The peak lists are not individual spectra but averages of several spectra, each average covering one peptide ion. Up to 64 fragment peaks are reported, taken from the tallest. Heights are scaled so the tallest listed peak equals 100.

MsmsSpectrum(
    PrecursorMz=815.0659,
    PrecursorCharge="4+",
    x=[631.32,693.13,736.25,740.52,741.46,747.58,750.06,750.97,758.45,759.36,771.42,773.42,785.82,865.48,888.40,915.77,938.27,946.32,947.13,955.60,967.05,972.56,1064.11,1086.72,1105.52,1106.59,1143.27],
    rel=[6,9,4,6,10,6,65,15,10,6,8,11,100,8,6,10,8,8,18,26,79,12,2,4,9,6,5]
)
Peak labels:
ion	m/z
y5	631.32
y9	1105.52
y15^2	947.13
y22^3	915.77
b6	758.45
y8-H2O	972.56
y16-H3PO4^2	955.60
y24-H3PO4^3	967.05
b16-H3PO4^2	946.32
b19-H3PO4^2	1143.27
b6 iso1	759.36
y9 iso1	1106.59
Candidate: TC(cam)HNNMYNSKDNNS(ph)DNYDDEDELNKK
Confidence: weak
Other possibilities: TC(cam)HNNMYNS(ph)KDNNSDNYDDEDELNKK (very weak); TC(cam)HNNMYNSKDNNSDNY(ph)DDEDELNKK (very weak); T(ph)C(cam)HNNMYNSKDNNSDNYDDEDELNKK (very weak)

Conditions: Sample: Plasmodium falciparum. Fragmentation used: CID. Fragment tolerance: 0.5 m/z.